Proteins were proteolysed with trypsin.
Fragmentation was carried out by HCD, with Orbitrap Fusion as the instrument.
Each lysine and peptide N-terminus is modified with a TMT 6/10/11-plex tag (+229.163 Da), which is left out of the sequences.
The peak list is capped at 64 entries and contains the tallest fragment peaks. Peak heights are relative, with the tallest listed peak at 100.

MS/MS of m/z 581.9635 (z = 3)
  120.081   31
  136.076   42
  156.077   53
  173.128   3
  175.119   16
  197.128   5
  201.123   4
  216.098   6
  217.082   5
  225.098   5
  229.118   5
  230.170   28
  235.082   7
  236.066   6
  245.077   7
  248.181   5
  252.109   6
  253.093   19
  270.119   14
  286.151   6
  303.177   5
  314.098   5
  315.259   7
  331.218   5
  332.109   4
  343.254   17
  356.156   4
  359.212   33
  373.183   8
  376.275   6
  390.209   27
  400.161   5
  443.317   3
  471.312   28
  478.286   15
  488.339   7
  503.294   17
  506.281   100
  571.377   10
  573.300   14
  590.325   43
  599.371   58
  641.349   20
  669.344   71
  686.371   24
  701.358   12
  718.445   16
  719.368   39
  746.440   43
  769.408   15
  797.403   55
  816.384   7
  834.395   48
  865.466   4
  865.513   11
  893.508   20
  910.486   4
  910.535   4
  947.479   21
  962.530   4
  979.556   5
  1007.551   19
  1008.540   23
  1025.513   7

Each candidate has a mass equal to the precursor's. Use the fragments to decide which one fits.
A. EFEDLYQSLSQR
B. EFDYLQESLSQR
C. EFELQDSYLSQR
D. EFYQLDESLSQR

D
In terms of matched b and y ions, the counts are 7 for A, 9 for B, 6 for C and 14 for D.

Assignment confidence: 0.99
Peak identities:
y1	175.119
y2	303.177
y3	390.209
y4	503.294
y5	590.325
y6	719.368
y7	834.395
y8	947.479
b1	359.212
b2	506.281
b3	669.344
b4	797.403
b5	910.486
b6	1025.513
y2-NH3	286.151
y3-NH3	373.183
y5-NH3	573.300
y6-H2O	701.358
y7-H2O	816.384
a1	331.218
a2	478.286
a3	641.349
a4	769.408
int(SL-CO)	173.128
int(SL)	201.123
int(SQ)	216.098
int(ES)	217.082
int(LD)	229.118
int(DE)	245.077
int(DES-H2O)	314.098
int(DES)	332.109
immonium F	120.081
immonium Y	136.076
cleaved tag	230.170